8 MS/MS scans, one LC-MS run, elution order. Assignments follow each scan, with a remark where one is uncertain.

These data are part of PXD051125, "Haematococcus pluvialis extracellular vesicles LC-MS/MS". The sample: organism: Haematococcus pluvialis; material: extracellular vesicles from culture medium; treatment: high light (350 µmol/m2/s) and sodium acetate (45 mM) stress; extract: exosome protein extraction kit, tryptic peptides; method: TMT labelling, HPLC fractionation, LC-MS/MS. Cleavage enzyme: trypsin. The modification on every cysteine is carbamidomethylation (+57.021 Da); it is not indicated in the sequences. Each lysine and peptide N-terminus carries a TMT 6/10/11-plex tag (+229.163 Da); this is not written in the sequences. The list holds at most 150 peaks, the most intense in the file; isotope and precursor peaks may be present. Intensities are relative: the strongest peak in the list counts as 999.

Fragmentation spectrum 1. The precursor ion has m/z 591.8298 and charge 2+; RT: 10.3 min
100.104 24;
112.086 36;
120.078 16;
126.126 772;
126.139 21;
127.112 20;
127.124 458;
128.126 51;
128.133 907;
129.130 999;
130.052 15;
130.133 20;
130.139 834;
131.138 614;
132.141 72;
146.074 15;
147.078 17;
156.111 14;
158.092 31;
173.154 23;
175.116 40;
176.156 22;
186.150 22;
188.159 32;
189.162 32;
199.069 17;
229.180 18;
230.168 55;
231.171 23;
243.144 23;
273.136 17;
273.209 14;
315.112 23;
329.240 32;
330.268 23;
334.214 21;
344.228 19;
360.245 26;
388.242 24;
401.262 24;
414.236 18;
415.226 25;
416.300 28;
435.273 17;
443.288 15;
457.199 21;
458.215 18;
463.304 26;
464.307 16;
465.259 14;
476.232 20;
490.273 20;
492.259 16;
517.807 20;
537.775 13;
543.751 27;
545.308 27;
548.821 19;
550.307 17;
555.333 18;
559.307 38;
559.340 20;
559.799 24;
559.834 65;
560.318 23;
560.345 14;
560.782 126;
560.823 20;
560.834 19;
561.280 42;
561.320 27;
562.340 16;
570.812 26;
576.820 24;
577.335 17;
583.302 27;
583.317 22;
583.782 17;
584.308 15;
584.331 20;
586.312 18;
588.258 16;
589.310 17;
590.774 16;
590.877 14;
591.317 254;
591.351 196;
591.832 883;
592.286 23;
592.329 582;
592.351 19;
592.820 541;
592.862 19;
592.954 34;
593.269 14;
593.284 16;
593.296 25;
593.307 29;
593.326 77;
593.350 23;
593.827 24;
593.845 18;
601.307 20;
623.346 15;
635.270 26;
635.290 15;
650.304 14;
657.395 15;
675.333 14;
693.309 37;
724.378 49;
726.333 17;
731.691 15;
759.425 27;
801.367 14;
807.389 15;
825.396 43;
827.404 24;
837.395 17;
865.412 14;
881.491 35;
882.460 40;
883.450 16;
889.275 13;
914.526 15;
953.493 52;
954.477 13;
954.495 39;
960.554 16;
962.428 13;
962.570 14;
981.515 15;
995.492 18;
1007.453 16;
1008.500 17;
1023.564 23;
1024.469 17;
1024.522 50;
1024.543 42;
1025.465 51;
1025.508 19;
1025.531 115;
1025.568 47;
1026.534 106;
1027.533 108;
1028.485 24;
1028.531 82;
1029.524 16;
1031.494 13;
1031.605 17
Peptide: ASATCSK
Posterior probability: 0.75
Alternative assignments: none
Fragment annotation: reporter = 126.126; reporter = 127.124; reporter = 128.126; reporter = 128.133; reporter = 129.130; reporter = 130.133; reporter = 130.139; reporter = 131.138; reporter 13C = 132.141; a1 = 273.209; a2 = 360.245; b2 = 388.242; y2 = 463.304; y2 13C = 464.307; b4 = 560.318; prec-NH3++ = 583.317; prec++ = 591.832; prec++ 13C = 592.329; y3 = 623.346; y4 = 724.378; b6 = 807.389; y6 = 882.460

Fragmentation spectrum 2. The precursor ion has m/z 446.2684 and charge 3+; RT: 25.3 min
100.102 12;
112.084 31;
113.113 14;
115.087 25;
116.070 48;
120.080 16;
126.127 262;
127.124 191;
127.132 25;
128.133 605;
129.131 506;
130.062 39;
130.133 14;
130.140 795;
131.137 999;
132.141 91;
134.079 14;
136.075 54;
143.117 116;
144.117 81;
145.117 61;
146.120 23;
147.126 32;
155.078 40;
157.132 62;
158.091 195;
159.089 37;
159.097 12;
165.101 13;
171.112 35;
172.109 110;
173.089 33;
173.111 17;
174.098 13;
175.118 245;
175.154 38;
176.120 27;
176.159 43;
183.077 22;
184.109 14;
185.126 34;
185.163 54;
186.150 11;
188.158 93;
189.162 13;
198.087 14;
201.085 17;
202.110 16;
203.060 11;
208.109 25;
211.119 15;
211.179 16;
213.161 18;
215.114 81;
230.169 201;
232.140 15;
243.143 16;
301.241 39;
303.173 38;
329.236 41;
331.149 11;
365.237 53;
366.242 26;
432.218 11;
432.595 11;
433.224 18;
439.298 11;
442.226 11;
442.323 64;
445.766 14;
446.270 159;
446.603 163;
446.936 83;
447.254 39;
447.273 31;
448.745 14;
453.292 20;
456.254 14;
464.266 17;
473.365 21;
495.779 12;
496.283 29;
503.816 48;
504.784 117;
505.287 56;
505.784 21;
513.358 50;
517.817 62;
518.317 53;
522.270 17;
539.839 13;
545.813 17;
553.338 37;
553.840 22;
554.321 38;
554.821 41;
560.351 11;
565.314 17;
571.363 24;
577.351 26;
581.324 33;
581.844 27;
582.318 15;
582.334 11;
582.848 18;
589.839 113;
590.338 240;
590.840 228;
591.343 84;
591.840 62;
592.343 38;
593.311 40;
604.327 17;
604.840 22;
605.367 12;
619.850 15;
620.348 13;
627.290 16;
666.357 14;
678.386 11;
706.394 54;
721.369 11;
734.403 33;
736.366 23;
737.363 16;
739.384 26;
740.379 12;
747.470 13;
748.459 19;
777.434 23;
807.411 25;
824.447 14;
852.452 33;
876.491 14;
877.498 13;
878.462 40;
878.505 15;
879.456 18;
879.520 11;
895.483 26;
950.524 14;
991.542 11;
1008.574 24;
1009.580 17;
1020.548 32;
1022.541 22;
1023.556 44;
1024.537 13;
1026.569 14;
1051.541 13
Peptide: not identified

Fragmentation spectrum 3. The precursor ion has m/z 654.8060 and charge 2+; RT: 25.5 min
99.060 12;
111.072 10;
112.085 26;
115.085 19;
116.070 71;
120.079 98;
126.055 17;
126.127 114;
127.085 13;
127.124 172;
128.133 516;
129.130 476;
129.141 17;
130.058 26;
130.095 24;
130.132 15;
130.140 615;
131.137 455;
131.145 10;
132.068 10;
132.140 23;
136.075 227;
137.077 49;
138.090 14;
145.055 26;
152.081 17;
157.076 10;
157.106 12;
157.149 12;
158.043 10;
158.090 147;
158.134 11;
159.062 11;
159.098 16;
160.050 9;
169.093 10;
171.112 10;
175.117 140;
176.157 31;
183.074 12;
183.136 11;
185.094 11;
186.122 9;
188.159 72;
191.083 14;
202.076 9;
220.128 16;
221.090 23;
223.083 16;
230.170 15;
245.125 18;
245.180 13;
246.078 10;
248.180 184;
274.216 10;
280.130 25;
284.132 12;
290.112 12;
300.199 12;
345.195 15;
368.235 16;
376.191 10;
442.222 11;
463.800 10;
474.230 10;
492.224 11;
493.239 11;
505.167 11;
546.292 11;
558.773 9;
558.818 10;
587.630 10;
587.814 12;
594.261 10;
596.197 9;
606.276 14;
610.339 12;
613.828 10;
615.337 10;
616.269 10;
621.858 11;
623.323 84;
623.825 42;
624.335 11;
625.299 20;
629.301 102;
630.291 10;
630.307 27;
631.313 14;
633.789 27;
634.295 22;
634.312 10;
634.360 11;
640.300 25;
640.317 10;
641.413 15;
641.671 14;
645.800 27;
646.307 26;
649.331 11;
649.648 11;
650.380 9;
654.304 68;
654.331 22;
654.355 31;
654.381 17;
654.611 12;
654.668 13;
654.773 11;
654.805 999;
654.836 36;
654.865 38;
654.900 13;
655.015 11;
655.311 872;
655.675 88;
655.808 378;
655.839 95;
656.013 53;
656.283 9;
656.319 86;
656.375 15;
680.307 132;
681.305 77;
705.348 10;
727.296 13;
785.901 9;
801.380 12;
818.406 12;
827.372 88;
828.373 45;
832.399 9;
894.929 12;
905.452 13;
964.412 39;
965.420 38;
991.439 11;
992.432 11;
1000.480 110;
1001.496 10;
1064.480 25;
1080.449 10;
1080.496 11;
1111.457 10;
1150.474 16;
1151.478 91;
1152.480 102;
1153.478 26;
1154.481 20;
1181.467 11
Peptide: unknown

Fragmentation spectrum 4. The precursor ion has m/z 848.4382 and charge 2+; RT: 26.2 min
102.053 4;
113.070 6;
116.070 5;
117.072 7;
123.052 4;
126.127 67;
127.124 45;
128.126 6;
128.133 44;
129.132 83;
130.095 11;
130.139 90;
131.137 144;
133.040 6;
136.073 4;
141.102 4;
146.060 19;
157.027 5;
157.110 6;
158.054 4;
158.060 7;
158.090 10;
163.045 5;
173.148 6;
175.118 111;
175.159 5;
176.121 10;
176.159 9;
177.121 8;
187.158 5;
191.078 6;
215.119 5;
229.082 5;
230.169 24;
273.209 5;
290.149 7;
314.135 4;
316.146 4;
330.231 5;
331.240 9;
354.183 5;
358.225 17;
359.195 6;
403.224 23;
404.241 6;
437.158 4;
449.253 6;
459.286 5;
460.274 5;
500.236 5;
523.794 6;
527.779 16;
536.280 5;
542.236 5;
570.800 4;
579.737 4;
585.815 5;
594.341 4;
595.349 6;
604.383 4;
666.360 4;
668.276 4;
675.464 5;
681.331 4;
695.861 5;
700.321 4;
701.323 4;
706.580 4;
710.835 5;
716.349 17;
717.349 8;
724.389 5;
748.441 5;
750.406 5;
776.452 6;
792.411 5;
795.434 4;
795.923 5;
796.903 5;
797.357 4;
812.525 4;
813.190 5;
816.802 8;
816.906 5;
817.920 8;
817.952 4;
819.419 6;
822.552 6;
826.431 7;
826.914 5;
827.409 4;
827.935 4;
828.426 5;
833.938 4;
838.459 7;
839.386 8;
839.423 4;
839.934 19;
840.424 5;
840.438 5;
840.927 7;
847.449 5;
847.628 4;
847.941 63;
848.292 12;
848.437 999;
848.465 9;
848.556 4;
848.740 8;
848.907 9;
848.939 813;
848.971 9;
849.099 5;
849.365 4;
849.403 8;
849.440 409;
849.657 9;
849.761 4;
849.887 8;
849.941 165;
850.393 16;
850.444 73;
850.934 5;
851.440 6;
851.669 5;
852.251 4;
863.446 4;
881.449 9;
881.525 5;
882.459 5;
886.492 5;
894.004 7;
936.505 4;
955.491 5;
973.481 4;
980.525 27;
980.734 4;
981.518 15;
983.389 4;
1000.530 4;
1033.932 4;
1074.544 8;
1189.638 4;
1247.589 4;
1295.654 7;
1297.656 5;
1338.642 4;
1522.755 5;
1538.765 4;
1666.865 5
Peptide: QTYTASVPTDIDR
Posterior probability: 0.90
Alternative assignments: none
Molecular formula: C70[13C]4H119N18[15N]O26
Error: -3.5 ppm
Fragment annotation: reporter = 126.127; reporter = 127.124; reporter = 128.126; reporter = 128.133; reporter = 129.132; reporter = 130.139; reporter = 131.137; immonium Y = 136.073; y1-NH3 = 158.090; y1 = 175.118; y1 13C = 176.121; cleaved tag = 230.169; y2 = 290.149; a1 = 330.231; b1 = 358.225; y3 = 403.224; y4-H2O = 500.236; a3 = 594.341; y6 = 716.349; y6 13C = 717.349; prec-H2O++ = 839.423; prec-NH3++ = 839.934; prec-NH3++ 13C = 840.438; prec++ = 848.437; b6-H2O = 863.446; b6 = 881.449; b6 13C = 882.459; y9-H2O = 955.491; y9 = 973.481; b7 = 980.525; y10 = 1074.544; y12 = 1338.642

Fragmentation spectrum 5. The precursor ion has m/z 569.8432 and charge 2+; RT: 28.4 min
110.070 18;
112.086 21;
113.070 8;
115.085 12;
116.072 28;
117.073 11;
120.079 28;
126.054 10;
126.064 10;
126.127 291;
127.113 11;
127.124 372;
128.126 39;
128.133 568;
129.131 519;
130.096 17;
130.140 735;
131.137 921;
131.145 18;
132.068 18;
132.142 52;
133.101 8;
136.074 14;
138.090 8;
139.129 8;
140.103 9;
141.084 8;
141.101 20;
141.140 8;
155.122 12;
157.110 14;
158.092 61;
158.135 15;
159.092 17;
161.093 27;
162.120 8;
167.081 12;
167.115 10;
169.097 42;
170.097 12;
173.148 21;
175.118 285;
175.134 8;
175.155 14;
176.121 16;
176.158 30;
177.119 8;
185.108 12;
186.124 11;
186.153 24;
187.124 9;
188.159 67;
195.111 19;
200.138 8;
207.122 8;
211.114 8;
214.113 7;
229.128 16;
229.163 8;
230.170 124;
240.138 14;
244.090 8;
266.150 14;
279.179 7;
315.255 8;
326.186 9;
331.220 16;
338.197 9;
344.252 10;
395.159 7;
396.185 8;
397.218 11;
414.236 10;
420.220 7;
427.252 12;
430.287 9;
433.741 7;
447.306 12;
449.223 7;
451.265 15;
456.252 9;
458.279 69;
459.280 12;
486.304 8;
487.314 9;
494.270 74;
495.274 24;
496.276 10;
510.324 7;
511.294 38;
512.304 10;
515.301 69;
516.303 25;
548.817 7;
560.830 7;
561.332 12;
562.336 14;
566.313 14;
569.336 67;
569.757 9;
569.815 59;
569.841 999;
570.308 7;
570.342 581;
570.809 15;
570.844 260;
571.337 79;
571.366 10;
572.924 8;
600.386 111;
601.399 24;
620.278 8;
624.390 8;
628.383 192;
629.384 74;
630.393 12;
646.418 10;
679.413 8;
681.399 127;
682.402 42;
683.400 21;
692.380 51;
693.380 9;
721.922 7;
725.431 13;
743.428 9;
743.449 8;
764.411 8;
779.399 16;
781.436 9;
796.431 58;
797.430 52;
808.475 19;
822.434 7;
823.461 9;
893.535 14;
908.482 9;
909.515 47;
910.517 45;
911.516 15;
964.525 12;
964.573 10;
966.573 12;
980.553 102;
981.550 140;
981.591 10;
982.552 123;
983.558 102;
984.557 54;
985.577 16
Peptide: LDGIPPAAR
Posterior probability: 0.95
Alternative assignments: none
Molecular formula: C48[13C]4H88N13[15N]O14
Error: +0.8 ppm
Fragment annotation: immonium R-NH3 = 112.086; reporter = 126.127; reporter = 127.124; reporter = 128.126; reporter = 128.133; reporter = 129.131; reporter = 130.140; reporter = 131.137; reporter = 131.145; reporter 13C = 132.142; PA-CO internal = 141.101; y1-NH3 = 158.092; PP-CO internal = 167.115; PA internal = 169.097; y1 = 175.118; y1 13C = 176.121; PP internal = 195.111; y2-NH3 = 229.128; cleaved tag = 230.170; PPA internal = 266.150; a1 = 315.255; y4-NH3 = 397.218; y4 = 414.236; a2 = 430.287; b2 = 458.279; b2 13C = 459.280; a3 = 487.314; y5-NH3 = 494.270; y5-NH3 13C = 495.274; y5-NH3 13C2 = 496.276; y5 = 511.294; b3 = 515.301; b3 13C = 516.303; prec-H2O++ = 560.830; prec-NH3++ = 561.332; prec++ = 569.841; prec++ 13C = 570.342; prec++ 13C2 = 570.844; a4 = 600.386; y6 = 624.390; b4 = 628.383; b4 13C = 629.384; b4 13C2 = 630.393; y7 = 681.399; y7 13C = 682.402; y7 13C2 = 683.400; b5 = 725.431; y8-NH3 = 779.399; y8 = 796.431; y8 13C = 797.430; b7 = 893.535; b8 = 964.573

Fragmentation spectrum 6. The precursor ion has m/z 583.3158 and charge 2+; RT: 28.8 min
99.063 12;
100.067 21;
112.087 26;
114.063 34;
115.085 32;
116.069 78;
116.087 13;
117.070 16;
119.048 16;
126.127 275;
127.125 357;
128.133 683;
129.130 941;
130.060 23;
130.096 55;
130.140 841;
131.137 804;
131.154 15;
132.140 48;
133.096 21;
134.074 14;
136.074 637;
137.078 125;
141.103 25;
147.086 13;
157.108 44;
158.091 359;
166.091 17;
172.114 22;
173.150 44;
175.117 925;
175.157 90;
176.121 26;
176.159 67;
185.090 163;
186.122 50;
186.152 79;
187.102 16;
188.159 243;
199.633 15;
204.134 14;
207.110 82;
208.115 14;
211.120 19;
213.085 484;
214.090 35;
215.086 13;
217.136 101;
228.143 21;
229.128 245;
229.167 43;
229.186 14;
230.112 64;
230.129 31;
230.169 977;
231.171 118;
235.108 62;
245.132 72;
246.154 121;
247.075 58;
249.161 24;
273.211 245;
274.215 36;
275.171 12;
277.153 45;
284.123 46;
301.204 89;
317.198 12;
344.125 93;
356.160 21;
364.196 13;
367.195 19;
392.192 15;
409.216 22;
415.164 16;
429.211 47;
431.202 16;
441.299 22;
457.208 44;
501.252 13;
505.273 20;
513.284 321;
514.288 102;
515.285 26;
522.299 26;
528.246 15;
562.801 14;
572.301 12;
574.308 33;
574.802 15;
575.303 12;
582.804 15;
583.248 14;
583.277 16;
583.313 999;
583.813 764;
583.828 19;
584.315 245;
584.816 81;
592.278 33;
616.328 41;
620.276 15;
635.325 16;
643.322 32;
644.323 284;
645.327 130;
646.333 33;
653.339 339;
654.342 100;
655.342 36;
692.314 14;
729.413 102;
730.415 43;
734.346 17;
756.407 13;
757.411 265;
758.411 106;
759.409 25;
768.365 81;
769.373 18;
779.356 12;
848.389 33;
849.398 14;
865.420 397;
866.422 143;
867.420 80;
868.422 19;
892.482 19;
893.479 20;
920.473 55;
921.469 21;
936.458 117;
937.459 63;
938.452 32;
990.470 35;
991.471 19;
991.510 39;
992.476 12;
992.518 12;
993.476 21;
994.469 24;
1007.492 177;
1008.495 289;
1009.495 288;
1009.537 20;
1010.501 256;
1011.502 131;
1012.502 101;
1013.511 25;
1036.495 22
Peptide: APDMLYAR
Posterior probability: 0.98
Alternative assignments: none
Molecular formula: C49[13C]4H85N12[15N]O14S
Error: +0.5 ppm
Fragment annotation: immonium R-NH3 = 112.087; reporter = 126.127; reporter = 127.125; reporter = 128.133; reporter = 129.130; reporter = 130.140; reporter = 131.137; reporter 13C = 132.140; immonium Y = 136.074; immonium Y 13C = 137.078; y1-H2O = 157.108; y1-NH3 = 158.091; y1 = 175.117; y1 13C = 176.121; PD-CO internal = 185.090; YA-CO internal = 207.110; YA-CO internal 13C = 208.115; PD internal = 213.085; PD internal 13C = 214.090; ML-CO internal = 217.136; y2-H2O = 228.143; y2-NH3 = 229.128; cleaved tag = 230.169; cleaved tag 13C = 231.171; YA internal = 235.108; ML internal = 245.132; y2 = 246.154; DM internal = 247.075; a1 = 273.211; a1 13C = 274.215; LY internal = 277.153; b1 = 301.204; PDM internal = 344.125; y3-NH3 = 392.192; y3 = 409.216; PDML internal = 457.208; y4-NH3 = 505.273; b3 = 513.284; b3 13C = 514.288; y4 = 522.299; prec-H2O++ = 574.308; prec-NH3++ = 574.802; prec-NH3++ 13C = 575.303; prec++ = 583.313; prec++ 13C = 583.813; prec++ 13C2 = 584.315; prec++ 13C3 = 584.816; a4 = 616.328; b4 = 644.323; b4 13C = 645.327; b4 13C2 = 646.333; y5 = 653.339; y5 13C = 654.342; y5 13C2 = 655.342; a5 = 729.413; a5 13C = 730.415; b5 = 757.411; b5 13C = 758.411; b5 13C2 = 759.409; y6 = 768.365; y6 13C = 769.373; y7-NH3 = 848.389; y7-NH3 13C = 849.398; y7 = 865.420; y7 13C = 866.422; y7 13C2 = 867.420; y7 13C3 = 868.422; b6 = 920.473; b6 13C = 921.469; b7 = 991.510; b7 13C = 992.518

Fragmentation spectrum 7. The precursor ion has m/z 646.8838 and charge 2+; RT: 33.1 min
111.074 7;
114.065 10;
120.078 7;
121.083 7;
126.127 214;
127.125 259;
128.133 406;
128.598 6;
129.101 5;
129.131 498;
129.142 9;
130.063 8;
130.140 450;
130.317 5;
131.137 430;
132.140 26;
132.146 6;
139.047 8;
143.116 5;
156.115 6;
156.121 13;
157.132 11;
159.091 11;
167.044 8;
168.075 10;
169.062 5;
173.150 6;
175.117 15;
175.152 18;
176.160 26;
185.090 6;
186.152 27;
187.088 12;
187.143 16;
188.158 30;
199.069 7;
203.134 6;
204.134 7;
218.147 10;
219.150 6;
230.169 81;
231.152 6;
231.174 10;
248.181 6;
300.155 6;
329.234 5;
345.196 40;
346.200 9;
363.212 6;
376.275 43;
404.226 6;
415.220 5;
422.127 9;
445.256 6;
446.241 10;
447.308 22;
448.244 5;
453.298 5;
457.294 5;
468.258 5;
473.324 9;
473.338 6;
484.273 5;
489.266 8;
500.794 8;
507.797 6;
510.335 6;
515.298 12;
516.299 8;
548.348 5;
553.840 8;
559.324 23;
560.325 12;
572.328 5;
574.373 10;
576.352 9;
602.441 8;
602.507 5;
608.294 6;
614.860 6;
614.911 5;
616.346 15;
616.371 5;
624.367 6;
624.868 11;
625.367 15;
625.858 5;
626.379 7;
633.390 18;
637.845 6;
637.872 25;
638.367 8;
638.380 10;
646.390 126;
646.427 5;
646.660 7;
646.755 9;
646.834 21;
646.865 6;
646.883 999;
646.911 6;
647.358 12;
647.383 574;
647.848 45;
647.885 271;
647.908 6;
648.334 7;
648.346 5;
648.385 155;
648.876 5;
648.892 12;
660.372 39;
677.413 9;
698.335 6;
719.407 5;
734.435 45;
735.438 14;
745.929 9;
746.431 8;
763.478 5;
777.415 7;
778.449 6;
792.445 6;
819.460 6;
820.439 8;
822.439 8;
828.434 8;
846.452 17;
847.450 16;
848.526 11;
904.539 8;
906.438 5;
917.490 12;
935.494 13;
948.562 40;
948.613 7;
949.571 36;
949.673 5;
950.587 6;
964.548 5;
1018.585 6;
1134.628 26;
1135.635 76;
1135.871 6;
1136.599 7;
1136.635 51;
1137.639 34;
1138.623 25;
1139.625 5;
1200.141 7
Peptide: DTITWAK
Posterior probability: 0.75
Alternative assignments: none
Fragment annotation: reporter = 126.127; reporter = 127.125; reporter = 128.133; reporter = 129.131; reporter = 129.142; reporter = 130.140; reporter = 131.137; reporter 13C = 132.140; immonium W = 159.091; cleaved tag = 230.169; cleaved tag 13C = 231.174; b1 = 345.196; b1 13C = 346.200; y1 = 376.275; b2 = 446.241; y2 = 447.308; b3 = 559.324; b3 13C = 560.325; y3-NH3 = 616.371; y3 = 633.390; prec-H2O++ = 637.872; prec++ = 646.883; prec++ 13C = 647.383; prec++ 13C2 = 647.885; b4 = 660.372; y4 = 734.435; y4 13C = 735.438; b5-H2O = 828.434; b5 = 846.452; b5 13C = 847.450; b6 = 917.490; y6 = 948.562; y6 13C = 949.571

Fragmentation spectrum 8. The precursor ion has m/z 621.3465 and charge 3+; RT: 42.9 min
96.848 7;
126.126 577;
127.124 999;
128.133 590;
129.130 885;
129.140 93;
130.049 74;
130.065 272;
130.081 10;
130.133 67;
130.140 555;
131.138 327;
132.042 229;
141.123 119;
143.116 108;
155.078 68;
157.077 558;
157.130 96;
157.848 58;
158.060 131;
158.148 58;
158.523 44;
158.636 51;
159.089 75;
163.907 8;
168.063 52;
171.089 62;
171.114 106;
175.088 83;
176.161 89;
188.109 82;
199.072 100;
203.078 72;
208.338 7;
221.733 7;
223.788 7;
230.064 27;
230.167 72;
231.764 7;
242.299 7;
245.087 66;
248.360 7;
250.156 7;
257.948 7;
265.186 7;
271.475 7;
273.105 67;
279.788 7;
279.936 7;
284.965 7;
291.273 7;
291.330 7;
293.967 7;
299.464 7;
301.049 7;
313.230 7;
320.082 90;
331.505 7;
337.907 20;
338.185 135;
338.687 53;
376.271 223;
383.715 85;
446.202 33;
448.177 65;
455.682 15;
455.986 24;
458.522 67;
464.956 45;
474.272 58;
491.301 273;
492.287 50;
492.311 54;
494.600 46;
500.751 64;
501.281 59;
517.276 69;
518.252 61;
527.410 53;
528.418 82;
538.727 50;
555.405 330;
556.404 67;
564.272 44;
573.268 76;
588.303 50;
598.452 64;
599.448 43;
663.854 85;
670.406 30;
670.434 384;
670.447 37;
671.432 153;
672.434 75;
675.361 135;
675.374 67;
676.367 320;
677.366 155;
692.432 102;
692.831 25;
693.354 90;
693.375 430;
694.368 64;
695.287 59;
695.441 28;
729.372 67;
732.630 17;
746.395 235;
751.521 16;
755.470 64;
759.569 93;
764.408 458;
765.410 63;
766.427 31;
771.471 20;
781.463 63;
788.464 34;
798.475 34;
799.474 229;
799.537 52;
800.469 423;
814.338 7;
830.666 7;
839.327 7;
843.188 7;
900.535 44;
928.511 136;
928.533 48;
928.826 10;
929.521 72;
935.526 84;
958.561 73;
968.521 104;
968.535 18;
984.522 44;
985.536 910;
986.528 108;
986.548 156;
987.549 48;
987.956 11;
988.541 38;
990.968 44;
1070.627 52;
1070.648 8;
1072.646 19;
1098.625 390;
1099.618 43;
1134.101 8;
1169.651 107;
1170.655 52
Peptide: no confident match